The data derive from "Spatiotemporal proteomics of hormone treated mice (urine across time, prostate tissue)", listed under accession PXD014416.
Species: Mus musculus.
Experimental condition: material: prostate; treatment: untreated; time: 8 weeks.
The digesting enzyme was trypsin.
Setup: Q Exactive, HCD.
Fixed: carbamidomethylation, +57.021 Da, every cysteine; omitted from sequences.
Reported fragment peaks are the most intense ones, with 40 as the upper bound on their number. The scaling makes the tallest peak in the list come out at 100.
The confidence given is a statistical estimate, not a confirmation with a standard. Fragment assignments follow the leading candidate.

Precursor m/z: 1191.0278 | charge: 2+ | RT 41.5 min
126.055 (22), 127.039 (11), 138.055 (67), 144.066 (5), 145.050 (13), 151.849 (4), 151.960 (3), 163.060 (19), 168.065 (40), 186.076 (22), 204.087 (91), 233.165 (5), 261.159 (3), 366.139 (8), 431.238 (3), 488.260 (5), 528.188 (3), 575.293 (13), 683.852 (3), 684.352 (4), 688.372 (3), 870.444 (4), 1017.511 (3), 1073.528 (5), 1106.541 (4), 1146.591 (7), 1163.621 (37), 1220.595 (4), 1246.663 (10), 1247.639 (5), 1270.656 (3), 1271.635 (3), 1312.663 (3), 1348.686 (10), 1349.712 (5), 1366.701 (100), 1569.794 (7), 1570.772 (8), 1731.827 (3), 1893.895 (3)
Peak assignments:
431.238 y3 +HFK
488.260 y4 +G
575.293 y5 +S
688.372 y6 +I
261.159 b2 +IF
870.444 b8
1017.511 b9 +F
233.165 a2
138.055 ox HexNAc fragment
144.066 ox HexNAc fragment
168.065 ox HexNAc-2H2O
186.076 ox HexNAc-H2O
204.087 ox HexNAc
366.139 ox HexHexNAc
528.188 ox Hex2HexNAc
683.852 Y1++
1163.621 Y0
1366.701 Y1
1731.827 Y3
1893.895 Y4
684.352 Y1++ iso1
Shortlist:
1. IFTN[Glycan:HexNAc2Hex5]ISGHFK isolated at M+1 | 0.90
Modifications: an N-glycan of composition HexNAc2Hex5 on N4
Molecular formula: C101H158N16O49
Intensity explained: 74%
Precursor neutral mass: 2380.041 Da (M+1 peak)
Residues the ladder does not order: I1-F2, T3-N4